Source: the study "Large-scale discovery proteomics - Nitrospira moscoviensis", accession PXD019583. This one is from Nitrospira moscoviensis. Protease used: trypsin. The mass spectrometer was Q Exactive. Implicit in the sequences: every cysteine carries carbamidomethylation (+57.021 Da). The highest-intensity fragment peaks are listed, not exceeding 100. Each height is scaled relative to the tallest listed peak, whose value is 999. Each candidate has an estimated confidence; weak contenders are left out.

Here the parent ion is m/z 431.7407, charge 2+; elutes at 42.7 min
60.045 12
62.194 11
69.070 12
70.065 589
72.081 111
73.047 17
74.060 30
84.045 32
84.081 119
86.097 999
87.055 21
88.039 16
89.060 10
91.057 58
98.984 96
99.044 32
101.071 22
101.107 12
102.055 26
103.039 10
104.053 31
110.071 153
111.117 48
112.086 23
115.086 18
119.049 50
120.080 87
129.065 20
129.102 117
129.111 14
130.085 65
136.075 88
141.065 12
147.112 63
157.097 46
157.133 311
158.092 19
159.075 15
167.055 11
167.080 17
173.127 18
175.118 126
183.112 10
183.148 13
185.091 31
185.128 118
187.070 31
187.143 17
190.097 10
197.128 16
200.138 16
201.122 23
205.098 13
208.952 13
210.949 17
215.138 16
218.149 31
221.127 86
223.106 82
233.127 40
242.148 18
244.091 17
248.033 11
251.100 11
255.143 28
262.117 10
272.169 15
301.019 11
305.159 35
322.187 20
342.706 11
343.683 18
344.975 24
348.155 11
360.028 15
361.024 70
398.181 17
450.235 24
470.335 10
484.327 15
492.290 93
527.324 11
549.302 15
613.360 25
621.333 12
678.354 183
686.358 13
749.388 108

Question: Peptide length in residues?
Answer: It contains 8 residues.

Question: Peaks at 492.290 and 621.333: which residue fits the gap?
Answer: Here the gap is 129.043, a match for glutamate (E) with its residue mass of 129.043.

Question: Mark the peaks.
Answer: y_1 +R = 175.118, y_2 +F = 322.187, y_4 +GL = 492.290, y_5 +E = 621.333, y_6 +G = 678.354, y_7 +A = 749.388, b_2 +LA = 185.128, b_3 +G = 242.148, y_1-17 = 158.092, y_2-17 = 305.159, a_2 = 157.133, int(AG-28) = 101.071, int(AG) = 129.065, int(GE-28) = 159.075, int(GE) = 187.070, int(GEG) = 244.091, imm. E-18 = 84.045, imm. L/I = 86.097, imm. E = 102.055, imm. R-17 = 112.086, imm. F = 120.080

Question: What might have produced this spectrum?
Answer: LAGEGLFR (confidence 99%)

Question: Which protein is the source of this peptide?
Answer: Small ribosomal subunit protein bS21 (rpsU, A0A0K2GJ41), residues 21 to 28.

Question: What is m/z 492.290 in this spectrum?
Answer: m/z 492.290 is identified as y_4, representing the last 4 residues (GLFR), charge 1+.

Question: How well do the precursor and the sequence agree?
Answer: Theoretical m/z = 431.7427, thus error = -4.6 ppm.

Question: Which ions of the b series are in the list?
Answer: b2 and b3.